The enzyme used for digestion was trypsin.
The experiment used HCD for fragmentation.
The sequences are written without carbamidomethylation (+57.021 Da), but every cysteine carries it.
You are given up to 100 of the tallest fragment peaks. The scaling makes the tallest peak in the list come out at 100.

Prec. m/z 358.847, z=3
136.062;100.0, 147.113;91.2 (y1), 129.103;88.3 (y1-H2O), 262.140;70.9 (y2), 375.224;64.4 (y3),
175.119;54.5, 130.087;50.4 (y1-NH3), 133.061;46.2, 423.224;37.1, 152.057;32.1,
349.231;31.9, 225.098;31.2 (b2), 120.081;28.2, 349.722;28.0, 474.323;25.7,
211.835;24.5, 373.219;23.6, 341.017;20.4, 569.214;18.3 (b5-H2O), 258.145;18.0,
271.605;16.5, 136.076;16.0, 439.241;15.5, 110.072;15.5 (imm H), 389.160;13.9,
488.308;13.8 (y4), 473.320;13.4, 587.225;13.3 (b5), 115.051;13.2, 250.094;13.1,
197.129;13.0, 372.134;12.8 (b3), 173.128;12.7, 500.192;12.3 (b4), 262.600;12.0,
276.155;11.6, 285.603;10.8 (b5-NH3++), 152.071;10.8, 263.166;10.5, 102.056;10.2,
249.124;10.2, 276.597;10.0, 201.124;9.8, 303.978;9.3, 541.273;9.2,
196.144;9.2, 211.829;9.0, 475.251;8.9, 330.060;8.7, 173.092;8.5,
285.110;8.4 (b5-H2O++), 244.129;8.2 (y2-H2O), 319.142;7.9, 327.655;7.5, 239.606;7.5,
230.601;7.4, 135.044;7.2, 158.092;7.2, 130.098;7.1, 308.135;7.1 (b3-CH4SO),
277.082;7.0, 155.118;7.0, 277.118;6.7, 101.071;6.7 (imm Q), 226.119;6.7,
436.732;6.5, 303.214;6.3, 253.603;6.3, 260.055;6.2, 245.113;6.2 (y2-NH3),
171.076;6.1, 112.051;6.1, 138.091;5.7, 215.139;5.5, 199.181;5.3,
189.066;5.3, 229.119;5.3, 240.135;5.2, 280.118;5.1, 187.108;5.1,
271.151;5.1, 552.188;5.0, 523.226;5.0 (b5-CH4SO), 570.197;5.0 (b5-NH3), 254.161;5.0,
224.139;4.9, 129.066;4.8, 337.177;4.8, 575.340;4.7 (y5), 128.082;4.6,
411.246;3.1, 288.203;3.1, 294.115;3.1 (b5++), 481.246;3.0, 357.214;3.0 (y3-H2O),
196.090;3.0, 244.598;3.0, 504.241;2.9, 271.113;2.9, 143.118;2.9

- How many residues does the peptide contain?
  9 residues.

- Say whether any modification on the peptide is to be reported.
  Yes, the peptide carries oxidation on M3.

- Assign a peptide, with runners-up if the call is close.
  SHM(+15.99)QSIIDK (99%)

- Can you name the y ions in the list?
  y1, y2, y3, y4 and y5.

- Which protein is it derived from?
  Roquin-1 (Rc3h1, Q4VGL6), residues 315 to 323; the same sequence is also encoded elsewhere (other genes: 1).